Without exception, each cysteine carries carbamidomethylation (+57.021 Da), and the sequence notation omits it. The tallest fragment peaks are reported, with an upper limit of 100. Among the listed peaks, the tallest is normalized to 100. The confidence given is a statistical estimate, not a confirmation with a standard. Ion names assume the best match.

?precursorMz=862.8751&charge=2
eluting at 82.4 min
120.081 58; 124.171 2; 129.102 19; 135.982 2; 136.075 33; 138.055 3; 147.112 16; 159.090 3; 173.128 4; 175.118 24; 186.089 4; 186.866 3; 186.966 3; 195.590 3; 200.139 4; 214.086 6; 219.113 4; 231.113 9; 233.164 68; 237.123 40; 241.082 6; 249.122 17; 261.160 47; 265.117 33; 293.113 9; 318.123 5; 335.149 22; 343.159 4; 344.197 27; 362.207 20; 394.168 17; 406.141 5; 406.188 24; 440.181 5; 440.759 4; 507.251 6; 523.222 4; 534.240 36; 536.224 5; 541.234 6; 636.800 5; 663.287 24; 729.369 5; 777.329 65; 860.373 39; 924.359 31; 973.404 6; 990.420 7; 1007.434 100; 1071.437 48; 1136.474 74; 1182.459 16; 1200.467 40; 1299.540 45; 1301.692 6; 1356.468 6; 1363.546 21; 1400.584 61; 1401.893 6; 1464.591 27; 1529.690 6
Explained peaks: 120.08 = imm F; 136.08 = imm Y; 175.12 = y1; 231.11 = internal FT-H2O; 233.16 = a2; 237.12 = internal TY-CO; 249.12 = internal FT; 261.16 = b2; 265.12 = internal TY; 293.11 = internal YE; 318.12 = y2-NH3; 335.15 = y2; 344.20 = b3-H2O; 362.21 = b3; 406.19 = y3; 440.18 = internal YEF; 507.25 = b4-H2O; 534.24 = y4; 536.22 = y8^2; 663.29 = y5; 777.33 = y6; 924.36 = y7; 1007.43 = y8-CH4SO; 1071.44 = y8; 1136.47 = y9-CH4SO; 1182.46 = y9-H2O; 1200.47 = y9; 1299.54 = y10-CH4SO; 1363.55 = y10; 1400.58 = y11-CH4SO; 1464.59 = y11
First choice: IFTYEFM(ox)NEQACR - almost certain, 99%
PTMs: oxidation on M7
Elemental formula: C75H109N19O24S2
Calculated mass: 1723.7334 Da
Explained intensity: 83%
Backbone bonds with an ion: 11 of 12
From protein: long-chain-fatty-acid--CoA ligase (MEDL_19201, A0A8S3R9D1)
Organism: Mytilus edulis
Order taken from the database: I1-F2

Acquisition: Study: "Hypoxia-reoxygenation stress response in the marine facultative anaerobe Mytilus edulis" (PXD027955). Origin (species): Mytilus edulis. Experimental condition: material: digestive gland mitochondria; extract: phosphoprotein enrichment; treatment: hypoxia-reoxygenation (10 min anoxia, 15 min reoxygenation). Peptides were generated by digestion with trypsin. MS instrument: Q Exactive.